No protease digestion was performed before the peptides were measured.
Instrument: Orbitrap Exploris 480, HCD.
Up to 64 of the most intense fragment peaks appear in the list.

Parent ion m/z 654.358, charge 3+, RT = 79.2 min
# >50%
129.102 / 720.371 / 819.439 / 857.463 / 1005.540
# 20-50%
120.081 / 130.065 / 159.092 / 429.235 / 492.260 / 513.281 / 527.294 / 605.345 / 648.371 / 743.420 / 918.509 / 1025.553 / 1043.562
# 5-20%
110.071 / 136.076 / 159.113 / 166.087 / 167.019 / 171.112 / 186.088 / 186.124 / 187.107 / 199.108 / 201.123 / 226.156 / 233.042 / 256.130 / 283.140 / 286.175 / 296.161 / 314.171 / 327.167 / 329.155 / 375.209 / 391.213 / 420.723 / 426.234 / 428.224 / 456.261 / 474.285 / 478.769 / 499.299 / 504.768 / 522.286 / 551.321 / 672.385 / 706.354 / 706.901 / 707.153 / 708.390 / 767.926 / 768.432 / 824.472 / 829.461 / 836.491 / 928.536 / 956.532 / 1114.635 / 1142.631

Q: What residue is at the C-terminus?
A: Leucine or isoleucine (L/I).

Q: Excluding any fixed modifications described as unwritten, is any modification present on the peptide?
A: None to report.

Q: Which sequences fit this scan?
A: AFRVPTANVSVVDLTCRL, probability 0.99

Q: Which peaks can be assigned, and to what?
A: 120.081 -> immonium F, 159.113 -> internal VS-CO, 171.112 -> internal PT-CO, 186.088 -> internal AN, 187.107 -> internal VS, 199.108 -> internal PT, 286.175 -> internal VSV, 314.171 -> internal VVD, 391.213 -> y3, 420.723 -> b8-NH3++, 429.235 -> b8++, 474.285 -> b4, 478.769 -> b9++, 492.260 -> y4, 513.281 -> b10-H2O++, 522.286 -> b10++, 605.345 -> y5, 672.385 -> b6, 720.371 -> y6, 743.420 -> b7, 819.439 -> y7, 857.463 -> b8, 918.509 -> y8, 928.536 -> a9, 956.532 -> b9, 1005.540 -> y9, 1025.553 -> b10-H2O, 1043.562 -> b10, 1114.635 -> a11, 1142.631 -> b11

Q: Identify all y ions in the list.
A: y3, y4, y5, y6, y7, y8 and y9.